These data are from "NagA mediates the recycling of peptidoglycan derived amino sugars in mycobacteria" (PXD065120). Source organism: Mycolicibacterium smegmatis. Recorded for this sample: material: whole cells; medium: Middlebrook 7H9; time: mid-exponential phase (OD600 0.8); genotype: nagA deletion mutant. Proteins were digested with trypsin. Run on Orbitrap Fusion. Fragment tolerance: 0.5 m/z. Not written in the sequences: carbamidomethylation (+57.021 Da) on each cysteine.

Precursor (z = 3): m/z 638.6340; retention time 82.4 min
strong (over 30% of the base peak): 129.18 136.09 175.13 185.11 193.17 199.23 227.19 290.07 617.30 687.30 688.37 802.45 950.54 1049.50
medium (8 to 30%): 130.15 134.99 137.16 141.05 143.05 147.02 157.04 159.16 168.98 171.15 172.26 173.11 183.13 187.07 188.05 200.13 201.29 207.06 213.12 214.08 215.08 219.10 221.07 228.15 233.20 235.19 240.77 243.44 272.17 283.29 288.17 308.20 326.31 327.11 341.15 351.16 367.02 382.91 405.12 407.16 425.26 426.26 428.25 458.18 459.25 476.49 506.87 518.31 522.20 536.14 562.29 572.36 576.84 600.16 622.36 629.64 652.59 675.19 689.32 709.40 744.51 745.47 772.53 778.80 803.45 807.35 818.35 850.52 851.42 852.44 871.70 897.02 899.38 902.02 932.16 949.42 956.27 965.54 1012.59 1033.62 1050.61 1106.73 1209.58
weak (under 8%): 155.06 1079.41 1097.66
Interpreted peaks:
m/z 175.13: y1
m/z 290.07: y2
m/z 405.12: y3
m/z 518.31: y4
m/z 617.30: y5
m/z 688.37: y6
m/z 745.47: y7
m/z 802.45: y8
m/z 965.54: y9
m/z 1079.41: y10
m/z 221.07: b2
m/z 949.42: b9
m/z 272.17: y2-H2O
m/z 193.17: a2
m/z 308.20: a3
m/z 136.09: Imm-Y
m/z 689.32: y6 13C
m/z 803.45: y8 13C
Ranking:
#1 YGDVADLTNYGGAVIDDR [99%]
Elemental formula: C82H124N22O31
Monoisotopic mass: 1912.8803 Da
Precursor mass error: -0.1 ppm
Backbone bonds with an ion: 11 of 17
Protein match: L-glutamate gamma-semialdehyde dehydrogenase (rocA, I7GET1)